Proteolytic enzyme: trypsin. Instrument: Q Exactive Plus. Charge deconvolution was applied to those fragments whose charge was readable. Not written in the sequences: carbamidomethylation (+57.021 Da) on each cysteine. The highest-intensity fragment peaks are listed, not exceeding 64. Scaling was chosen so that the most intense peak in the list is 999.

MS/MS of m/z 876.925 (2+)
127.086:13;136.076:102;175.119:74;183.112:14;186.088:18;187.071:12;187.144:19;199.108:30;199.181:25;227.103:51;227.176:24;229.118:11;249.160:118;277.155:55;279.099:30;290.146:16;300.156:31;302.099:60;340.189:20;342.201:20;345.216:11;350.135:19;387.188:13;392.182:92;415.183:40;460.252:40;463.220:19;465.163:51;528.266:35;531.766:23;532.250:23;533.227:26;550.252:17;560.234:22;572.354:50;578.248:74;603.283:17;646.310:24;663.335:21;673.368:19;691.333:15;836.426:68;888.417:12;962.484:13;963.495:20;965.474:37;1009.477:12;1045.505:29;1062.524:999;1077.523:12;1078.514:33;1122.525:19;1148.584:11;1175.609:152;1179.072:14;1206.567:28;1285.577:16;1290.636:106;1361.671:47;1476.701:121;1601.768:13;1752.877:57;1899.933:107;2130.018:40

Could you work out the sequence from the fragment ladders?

The 2+ precursor at m/z 876.925 corresponds to a neutral mass of 1751.835 Da.

Take water plus a proton (19.018) as the start and read the y series from the C-terminus:
y1 175.119: +156.101 = R
y2 290.146: +115.027 = D
y4 460.252: +170.106 = a gap that could be A + V, or G + L/I
y6 673.368: +213.116 = a gap that could be G + R, or N + V
y7 836.426: +163.058 = Y
y8 965.474: +129.048 = E
y9 1062.524: +97.050 = P
y10 1175.609: +113.085 = L/I
y11 1290.636: +115.027 = D
y12 1361.671: +71.035 = A
y13 1476.701: +115.030 = D
Delta mass, final y ion to intact peptide (MH+): 276.14 = a gap that could be L/I + Y

Stepping through the b ions from the N-terminus, beginning from a proton (1.007):
b2 277.155: +276.148 = a gap that could be L/I + Y
b3 392.182: +115.027 = D
b4 463.220: +71.038 = A
b5 578.248: +115.028 = D
b6 691.333: +113.085 = L/I

So far the sequence reads [gap 276.148]DADLPEY[gap 213.116][gap 170.106]DR, with masses in place of the unread parts. Leu and Ile weigh the same, so both are written L.

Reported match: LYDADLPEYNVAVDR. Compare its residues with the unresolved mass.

LY accounts for the 276.148 gap (calc. 276.147).
NV accounts for the 213.116 gap (calc. 213.111).
AV accounts for the 170.106 gap (calc. 170.106).
Total: 1751.837 Da calculated, 1751.835 Da from the precursor.

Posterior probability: 99%
Assignments: 136.076 [imm Y], 175.119 [y1], 187.071 [internal DA], 199.108 [internal PE-CO], 227.103 [internal PE], 229.118 [internal DL], 249.160 [a2], 277.155 [b2], 279.099 [internal YD], 290.146 [y2], 300.156 [internal ADL], 302.099 [internal DAD], 340.189 [internal LPE], 350.135 [internal YDA], 392.182 [b3], 415.183 [internal DADL], 460.252 [y4], 463.220 [b4], 465.163 [internal YDAD], 531.766 [y9^2], 550.252 [a5], 560.234 [b5-H2O], 578.248 [b5], 603.283 [internal PEYNV], 663.335 [a6], 673.368 [y6], 691.333 [b6], 836.426 [y7], 965.474 [y8], 1045.505 [y9-NH3], 1062.524 [y9], 1175.609 [y10], 1290.636 [y11], 1361.671 [y12], 1476.701 [y13]